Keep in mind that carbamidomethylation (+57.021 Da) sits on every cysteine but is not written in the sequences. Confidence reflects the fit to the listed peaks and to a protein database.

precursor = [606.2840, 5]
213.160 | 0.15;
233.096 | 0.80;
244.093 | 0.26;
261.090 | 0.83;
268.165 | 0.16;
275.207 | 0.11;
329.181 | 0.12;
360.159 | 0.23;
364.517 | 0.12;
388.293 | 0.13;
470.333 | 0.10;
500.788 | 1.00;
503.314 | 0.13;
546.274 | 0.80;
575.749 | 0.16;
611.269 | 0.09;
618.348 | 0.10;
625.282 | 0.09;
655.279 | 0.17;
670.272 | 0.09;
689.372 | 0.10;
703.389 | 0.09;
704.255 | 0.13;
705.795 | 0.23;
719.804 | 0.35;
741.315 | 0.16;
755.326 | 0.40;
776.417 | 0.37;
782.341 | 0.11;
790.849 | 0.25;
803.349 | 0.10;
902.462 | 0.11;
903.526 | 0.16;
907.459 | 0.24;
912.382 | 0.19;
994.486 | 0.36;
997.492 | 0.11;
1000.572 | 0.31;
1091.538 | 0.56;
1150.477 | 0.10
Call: unidentified

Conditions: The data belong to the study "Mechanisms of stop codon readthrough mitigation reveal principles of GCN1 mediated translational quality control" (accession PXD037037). Species in the dataset: Caenorhabditis elegans and Homo sapiens. The protease here was trypsin. MS instrument: Q Exactive HF | fragmentation: HCD.